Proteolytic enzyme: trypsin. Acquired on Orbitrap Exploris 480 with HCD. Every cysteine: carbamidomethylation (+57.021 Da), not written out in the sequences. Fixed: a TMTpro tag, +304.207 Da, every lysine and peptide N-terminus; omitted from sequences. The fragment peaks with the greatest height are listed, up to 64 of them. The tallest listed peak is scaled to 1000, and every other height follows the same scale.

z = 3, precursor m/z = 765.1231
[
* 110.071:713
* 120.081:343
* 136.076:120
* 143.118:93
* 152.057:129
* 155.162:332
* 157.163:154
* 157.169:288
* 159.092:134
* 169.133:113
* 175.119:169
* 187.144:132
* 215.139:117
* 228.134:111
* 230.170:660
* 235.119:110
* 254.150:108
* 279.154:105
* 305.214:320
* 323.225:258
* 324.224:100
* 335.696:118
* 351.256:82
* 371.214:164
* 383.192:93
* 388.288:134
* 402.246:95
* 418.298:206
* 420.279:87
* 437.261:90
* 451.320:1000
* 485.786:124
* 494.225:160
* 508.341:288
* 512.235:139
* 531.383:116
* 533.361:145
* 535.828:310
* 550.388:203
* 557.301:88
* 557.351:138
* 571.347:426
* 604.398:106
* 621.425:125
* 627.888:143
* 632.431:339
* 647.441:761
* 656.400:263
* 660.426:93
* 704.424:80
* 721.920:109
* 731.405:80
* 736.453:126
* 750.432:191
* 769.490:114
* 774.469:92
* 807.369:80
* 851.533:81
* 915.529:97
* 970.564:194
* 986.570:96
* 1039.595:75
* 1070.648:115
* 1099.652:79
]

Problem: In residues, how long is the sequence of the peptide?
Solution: Its length is 13 residues.

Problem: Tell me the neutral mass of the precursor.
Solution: Using (m/z − 1.00728) × 3, the mass is 2292.347 Da.

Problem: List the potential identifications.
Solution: KFGEAIGMGFPVK
How sure: near certain

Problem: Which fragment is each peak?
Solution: 120.081 -> immonium F, 305.214 -> intact tag, 324.224 -> y(3)++, 451.320 -> y(1), 533.361 -> y(2)-NH3, 535.828 -> b(4)++, 550.388 -> y(2), 571.347 -> b(5)++, 627.888 -> b(6)++, 647.441 -> y(3), 656.400 -> b(7)++, 721.920 -> b(8)++, 750.432 -> b(9)++, 851.533 -> y(5), 1039.595 -> y(7), 1070.648 -> b(4)

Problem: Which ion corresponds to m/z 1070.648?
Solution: The signal at m/z 1070.648 corresponds to b(4), namely the first 4 residues (KFGE), charge 1+.

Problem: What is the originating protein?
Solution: General transcription factor II-I (GTF2I, P78347), residues 879 to 891.